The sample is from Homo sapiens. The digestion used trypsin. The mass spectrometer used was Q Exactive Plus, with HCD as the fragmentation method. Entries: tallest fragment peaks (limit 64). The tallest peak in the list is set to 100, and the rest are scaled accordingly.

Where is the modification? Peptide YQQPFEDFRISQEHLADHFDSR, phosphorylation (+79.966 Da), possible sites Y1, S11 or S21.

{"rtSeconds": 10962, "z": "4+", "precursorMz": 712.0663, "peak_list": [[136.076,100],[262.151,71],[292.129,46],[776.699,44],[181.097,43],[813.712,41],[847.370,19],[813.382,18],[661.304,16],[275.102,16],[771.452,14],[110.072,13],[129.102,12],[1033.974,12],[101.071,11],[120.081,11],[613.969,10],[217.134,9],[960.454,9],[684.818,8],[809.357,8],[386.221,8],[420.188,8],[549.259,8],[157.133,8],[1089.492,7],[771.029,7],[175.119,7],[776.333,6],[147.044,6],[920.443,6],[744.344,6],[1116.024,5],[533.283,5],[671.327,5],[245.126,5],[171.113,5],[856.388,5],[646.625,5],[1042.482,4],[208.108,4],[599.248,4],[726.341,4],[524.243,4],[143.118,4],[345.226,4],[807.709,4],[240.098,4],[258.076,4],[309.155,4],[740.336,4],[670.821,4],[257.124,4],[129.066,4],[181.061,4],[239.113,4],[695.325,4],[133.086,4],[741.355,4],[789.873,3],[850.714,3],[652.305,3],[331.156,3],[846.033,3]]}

Placement on S11 fits b2 at 292.129, b3 at 420.188 and y19^3+ at 809.357; placement on Y1 does not. ion(s): y2 at 262.151, y5 at 661.304 and y7 at 847.370 | fits: S11 | does not fit: S21. S11 is the modified position, so the peptide reads YQQPFEDFRIS[+79.9663]QEHLADHFDSR.

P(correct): 0.99
Peak annotations:
101.07 → imm(Q)
110.07 → imm(H)
120.08 → imm(F)
136.08 → imm(Y)
175.12 → y1
245.13 → y2-NH3
257.12 → int. QQ
262.15 → y2
275.10 → b2-NH3
292.13 → b2
331.16 → y5^2+
420.19 → b3
524.24 → y4
549.26 → y9^2+
646.63 → y15^3+
661.30 → y5
776.33 → y6
809.36 → y19^3+
847.37 → y7
920.44 → y15-H3PO4^2+
960.45 → y8
1042.48 → y17-H3PO4^2+
1116.02 → y18-H3PO4^2+